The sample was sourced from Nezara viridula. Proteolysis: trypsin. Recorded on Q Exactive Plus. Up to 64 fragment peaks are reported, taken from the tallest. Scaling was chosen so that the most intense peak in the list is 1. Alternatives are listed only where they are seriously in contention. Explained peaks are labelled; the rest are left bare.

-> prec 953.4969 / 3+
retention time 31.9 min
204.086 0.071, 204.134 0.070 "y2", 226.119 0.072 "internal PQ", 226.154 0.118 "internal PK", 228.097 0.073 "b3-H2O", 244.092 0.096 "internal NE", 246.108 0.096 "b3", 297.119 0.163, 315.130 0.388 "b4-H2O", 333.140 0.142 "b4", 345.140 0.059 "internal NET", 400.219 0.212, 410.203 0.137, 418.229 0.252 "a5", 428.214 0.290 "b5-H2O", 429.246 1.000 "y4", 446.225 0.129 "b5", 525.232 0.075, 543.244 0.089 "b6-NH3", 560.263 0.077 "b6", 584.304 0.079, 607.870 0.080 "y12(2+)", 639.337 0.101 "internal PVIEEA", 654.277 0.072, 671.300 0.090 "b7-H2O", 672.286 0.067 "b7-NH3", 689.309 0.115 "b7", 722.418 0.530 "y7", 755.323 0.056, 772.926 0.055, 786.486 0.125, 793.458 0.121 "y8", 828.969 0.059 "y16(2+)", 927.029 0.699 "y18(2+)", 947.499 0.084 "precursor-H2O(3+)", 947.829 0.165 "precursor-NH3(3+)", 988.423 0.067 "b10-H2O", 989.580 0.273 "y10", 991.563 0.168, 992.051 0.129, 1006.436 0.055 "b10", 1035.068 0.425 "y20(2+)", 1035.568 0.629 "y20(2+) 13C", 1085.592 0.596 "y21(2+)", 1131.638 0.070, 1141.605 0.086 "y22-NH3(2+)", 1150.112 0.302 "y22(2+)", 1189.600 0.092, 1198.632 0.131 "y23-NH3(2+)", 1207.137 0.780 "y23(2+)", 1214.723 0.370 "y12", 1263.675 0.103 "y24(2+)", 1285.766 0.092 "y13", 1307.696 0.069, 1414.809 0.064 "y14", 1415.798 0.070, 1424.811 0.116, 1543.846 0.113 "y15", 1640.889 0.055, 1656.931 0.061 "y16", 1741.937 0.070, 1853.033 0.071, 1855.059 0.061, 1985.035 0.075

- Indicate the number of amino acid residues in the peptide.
  28 residues long.

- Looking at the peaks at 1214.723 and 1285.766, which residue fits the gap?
  Between the peaks lies a gap of 71.043, matching alanine (A), for which the residue mass is 71.037.

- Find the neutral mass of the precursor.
  Taking the proton mass 1.00728 off the m/z and then multiplying by 3 gives 2857.469 Da.

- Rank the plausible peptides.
  TGSSINETSEPVIEEAPKPVAPPVPQGK
Probability: 99%
Alternative assignments: n/a

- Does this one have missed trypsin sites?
  No.

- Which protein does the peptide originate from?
  Uncharacterized protein (NEZAVI_LOCUS7924, A0A9P0MPK7), residues 249 to 276.

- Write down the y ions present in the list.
  y2, y4, y7, y8, y10, y12, y13, y14, y15, y16, y18, y20, y21, y22, y23 and y24.